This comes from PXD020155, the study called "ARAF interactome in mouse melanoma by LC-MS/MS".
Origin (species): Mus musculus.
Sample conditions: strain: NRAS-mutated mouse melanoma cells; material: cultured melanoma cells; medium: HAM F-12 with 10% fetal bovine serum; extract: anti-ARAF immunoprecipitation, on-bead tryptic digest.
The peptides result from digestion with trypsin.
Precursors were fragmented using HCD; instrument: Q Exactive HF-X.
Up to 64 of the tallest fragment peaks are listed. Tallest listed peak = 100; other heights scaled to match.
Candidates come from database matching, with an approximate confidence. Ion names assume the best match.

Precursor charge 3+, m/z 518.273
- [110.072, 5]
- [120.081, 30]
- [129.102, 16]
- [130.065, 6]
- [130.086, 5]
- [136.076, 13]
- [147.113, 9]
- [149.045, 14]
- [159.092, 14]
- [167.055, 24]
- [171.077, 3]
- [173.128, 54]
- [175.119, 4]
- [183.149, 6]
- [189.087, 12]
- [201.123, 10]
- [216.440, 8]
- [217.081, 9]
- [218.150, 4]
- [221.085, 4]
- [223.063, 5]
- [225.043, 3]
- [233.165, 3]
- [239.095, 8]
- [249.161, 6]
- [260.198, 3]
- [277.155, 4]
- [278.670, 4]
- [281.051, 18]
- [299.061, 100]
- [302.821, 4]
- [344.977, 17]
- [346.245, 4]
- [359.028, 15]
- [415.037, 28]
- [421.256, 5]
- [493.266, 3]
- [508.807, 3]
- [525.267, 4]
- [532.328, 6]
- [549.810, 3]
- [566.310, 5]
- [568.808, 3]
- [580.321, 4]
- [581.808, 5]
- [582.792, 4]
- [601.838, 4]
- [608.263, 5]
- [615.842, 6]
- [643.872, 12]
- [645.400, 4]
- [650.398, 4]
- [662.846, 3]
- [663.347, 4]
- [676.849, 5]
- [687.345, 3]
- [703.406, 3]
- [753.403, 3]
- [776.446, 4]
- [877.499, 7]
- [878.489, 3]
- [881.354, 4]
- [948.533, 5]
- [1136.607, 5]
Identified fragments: 147.113 y1 | 218.150 y2 | 346.245 y3 | 532.328 y4 | 645.400 y5 | 776.446 y6 | 877.499 y7 | 948.533 y8 | 1136.607 y10 | 568.808 y10 2+ | 676.849 y12 2+ | 201.123 b2 | 129.102 y1-H2O | 130.086 y1-NH3 | 173.128 a2 | 159.092 immonium W
Match: SLSESTATMLWKAK
Est. probability: 99%
PTMs: none
Calculated monoisotopic mass: 1551.7967 Da
Intensity explained: 26%
Protein match: Selenocysteine insertion sequence-binding protein 2-like (Secisbp2l, Q6A098)
Position in protein: 231-244
Observed mass: 1551.797 Da
Order taken from the database: S1-L2, S3-E4, S5-T6